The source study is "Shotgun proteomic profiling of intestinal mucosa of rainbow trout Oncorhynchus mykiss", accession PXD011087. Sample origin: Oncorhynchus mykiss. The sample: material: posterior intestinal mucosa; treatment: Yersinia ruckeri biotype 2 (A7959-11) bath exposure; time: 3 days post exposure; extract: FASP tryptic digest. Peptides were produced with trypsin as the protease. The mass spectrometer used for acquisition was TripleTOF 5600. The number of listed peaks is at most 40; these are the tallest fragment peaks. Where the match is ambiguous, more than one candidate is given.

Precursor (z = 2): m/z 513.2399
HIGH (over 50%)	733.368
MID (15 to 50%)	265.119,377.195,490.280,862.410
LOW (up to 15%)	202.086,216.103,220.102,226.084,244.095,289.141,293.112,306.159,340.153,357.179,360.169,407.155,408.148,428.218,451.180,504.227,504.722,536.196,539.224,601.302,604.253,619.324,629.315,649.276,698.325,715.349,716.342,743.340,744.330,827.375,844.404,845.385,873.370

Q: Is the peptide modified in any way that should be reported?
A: No modifications to list.

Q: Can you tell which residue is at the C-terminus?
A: It is arginine (R).

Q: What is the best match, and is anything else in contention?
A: YENELAMR [99%]

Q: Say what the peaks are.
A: 306.159 [y2] | 377.195 [y3] | 490.280 [y4] | 619.324 [y5] | 733.368 [y6] | 862.410 [y7] | 293.112 [b2] | 407.155 [b3] | 536.196 [b4] | 649.276 [b5] | 360.169 [y3-17] | 715.349 [y6-18] | 716.342 [y6-17] | 844.404 [y7-18] | 845.385 [y7-17] | 265.119 [a2] | 504.227 [prec-18^2] | 504.722 [prec-17^2] | 357.179 [int. NEL]

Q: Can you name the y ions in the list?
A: y2, y3, y4, y5, y6 and y7.

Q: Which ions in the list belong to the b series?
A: b2, b3, b4 and b5.